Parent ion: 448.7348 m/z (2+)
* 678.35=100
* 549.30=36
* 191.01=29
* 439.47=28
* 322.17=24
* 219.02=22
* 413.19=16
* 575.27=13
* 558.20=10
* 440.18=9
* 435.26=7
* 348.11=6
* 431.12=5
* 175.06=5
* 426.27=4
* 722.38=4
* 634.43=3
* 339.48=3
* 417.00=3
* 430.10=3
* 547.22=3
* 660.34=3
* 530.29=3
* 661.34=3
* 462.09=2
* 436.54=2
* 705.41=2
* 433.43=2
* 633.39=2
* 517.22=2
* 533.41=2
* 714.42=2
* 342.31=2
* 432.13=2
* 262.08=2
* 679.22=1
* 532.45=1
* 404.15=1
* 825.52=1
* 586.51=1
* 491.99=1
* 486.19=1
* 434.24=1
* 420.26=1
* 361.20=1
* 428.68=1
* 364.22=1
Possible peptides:
1. AFENIFR | 0.98
Calculated mass: 895.4552 Da; Bond coverage: 6 of 6; Order taken from the database: none
Assigned peaks: y1+ (175.06), y2+ (322.17), y3+ (435.26), y4+ (549.30), y5+ (678.35), y6++ (413.19), b2+ (219.02), b3+ (348.11), b4+ (462.09), b5+ (575.27), b6+ (722.38), y5-H2O+ (660.34), b5-NH3+ (558.20), b6-NH3+ (705.41), a2+ (191.01), a5+ (547.22), p-H2O++ (439.47), y5+ iso1 (679.22)

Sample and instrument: Experimental condition: organism: groundwater microbial community; material: filtered groundwater biomass; setting: high-CO2 cold-water geyser groundwater; extract: SDS protein extract, in-gel tryptic digest. The protein sample was treated with trypsin for digestion. The instrument was LTQ Orbitrap Elite, and the fragmentation method was CID. The fragment scans are low resolution (about ±0.5 m/z).